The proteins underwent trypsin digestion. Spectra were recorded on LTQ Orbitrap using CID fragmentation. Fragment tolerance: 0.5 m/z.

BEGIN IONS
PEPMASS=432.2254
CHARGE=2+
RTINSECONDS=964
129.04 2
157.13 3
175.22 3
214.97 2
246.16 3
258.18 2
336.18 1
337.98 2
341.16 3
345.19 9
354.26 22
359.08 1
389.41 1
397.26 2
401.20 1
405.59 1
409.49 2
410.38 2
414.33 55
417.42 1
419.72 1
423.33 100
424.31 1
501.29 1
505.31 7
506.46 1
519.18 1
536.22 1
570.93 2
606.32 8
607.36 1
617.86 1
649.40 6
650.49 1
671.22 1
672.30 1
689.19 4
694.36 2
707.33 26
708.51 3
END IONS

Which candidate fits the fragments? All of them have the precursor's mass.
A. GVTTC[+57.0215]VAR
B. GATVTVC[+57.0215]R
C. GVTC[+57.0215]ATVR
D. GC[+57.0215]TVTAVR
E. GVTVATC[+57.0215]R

A, i.e. GVTTC[+57.0215]VAR. b and y ions matched in the spectrum: 13 for A, 3 for B, 7 for C, 4 for D and 7 for E.

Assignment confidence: 99%
Peak identities: y1 = 175.22; y2 = 246.16; b3 = 258.18; b4-H2O = 341.16; y3 = 345.19; y6++ = 354.26; parent-H2O++ = 423.33; y4 = 505.31; y4 isotope = 506.46; y5 = 606.32; y5 isotope = 607.36; b7 = 689.19; y6 = 707.33; y6 isotope = 708.51